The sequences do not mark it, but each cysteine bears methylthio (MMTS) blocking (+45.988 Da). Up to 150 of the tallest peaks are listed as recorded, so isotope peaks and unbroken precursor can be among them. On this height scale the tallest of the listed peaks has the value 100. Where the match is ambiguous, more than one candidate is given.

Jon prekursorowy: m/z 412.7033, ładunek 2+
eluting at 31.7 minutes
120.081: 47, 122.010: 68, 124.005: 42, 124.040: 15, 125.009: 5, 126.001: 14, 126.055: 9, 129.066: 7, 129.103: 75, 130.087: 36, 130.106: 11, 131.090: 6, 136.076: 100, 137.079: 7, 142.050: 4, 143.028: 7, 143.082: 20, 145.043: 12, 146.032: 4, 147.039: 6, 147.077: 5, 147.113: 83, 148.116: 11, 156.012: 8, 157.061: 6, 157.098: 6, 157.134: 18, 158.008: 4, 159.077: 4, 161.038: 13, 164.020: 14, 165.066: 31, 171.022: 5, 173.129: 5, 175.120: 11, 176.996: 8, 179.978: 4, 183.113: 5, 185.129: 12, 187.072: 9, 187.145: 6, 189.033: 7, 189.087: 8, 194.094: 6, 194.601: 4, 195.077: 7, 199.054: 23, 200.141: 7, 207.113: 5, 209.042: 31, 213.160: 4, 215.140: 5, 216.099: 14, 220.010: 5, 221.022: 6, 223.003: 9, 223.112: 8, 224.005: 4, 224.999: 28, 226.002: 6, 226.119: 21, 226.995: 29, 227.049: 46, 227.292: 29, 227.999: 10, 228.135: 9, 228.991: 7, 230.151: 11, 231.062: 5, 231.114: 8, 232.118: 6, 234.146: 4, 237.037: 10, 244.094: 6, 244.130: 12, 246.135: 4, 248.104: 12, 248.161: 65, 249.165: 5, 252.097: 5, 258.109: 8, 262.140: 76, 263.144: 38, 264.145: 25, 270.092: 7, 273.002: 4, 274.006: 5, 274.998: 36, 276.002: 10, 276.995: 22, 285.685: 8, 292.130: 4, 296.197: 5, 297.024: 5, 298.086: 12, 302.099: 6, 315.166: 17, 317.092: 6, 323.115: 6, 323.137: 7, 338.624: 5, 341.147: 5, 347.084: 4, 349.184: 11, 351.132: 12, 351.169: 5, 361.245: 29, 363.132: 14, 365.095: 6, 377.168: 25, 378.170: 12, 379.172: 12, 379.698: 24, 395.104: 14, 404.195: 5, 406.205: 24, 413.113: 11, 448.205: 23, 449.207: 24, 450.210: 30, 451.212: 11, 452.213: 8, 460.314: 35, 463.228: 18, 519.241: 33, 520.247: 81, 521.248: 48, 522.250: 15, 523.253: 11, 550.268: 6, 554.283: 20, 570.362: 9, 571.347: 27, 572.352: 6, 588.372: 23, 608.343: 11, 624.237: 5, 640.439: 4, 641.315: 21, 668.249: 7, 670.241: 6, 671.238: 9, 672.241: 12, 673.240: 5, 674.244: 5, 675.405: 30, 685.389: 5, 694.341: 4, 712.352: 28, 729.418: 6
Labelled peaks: 122.010 is a1, 129.103 is y1-H2O, 130.087 is y1-NH3, 130.106 is y1-H2O isotope, 131.090 is y1-NH3 isotope, 147.113 is y1, 148.116 is y1 isotope, 209.042 is a2, 230.151 is y2-H2O, 237.037 is b2, 248.161 is y2, 249.165 is y2 isotope, 285.685 is y5-H2O²⁺, 315.166 is internal-SQV, 347.084 is b3-H2O, 361.245 is y3, 365.095 is b3, 404.195 is parent-NH3²⁺, 460.314 is y4, 570.362 is y5-H2O, 571.347 is y5-NH3, 572.352 is y5-NH3 isotope, 588.372 is y5, 675.405 is y6
Rank 1: CSQVITK (0.99)
Calculated monoisotopic mass: 823.3932 Da
Share of listed intensity explained: 26%
Cleavages seen: 6 of 6
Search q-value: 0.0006
Order taken from the database: none

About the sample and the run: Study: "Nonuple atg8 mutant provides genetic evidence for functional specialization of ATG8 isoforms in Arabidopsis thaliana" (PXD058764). The sample material stems from Arabidopsis thaliana. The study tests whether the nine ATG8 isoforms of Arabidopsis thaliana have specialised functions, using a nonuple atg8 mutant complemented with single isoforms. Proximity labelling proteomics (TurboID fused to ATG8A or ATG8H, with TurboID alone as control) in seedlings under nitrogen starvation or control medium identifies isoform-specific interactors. Experimental condition: strain: Col-0; material: seedlings, 7-day-old; extract: streptavidin pull-down of biotinylated proteins, on-bead trypsin digest. Proteins were proteolysed with trypsin. The spectra come from Orbitrap Exploris 480, and fragmentation was by HCD.